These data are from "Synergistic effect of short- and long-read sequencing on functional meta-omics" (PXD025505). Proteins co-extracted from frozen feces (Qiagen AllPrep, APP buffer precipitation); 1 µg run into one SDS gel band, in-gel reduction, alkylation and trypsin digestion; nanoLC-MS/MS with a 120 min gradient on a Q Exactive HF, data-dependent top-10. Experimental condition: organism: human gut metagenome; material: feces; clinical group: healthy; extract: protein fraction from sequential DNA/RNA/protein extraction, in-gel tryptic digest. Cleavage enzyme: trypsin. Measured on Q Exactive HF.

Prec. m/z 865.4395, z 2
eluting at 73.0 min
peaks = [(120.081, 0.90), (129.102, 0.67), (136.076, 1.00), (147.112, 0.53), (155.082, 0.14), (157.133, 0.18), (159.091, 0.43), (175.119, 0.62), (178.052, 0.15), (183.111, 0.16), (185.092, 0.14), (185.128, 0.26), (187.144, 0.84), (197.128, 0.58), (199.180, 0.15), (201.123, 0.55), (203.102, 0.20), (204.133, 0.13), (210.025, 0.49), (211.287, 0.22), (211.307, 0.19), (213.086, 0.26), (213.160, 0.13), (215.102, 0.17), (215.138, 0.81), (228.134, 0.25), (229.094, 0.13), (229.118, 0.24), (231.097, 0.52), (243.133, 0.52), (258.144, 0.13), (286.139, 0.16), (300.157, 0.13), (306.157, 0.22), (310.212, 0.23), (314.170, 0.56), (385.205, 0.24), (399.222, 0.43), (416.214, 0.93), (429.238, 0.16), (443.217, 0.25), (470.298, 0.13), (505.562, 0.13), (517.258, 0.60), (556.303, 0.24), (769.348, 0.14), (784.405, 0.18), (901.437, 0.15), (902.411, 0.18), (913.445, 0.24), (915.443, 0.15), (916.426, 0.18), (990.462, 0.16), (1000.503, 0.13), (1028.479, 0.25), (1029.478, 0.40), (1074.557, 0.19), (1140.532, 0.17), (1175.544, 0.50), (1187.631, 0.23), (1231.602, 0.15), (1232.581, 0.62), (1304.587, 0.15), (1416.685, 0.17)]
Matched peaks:
* 129.10 = y1-H2O
* 147.11 = y1
* 204.13 = y2
* 215.10 = b2
* 286.14 = internal DVA
* 314.17 = b3
* 385.21 = b4
* 399.22 = internal DVAI
* 416.21 = y4
* 517.26 = y5
* 990.46 = y9
* 1232.58 = y11
* 1416.69 = y13
Suggested sequence: VDVAILEAC(cam)EITPDGK [high]
Chemical formula: C74H124N18O27S; Calculated mass: 1728.8604 Da; Precursor error: +2.3 ppm; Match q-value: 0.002; Measured neutral mass: 1728.864 Da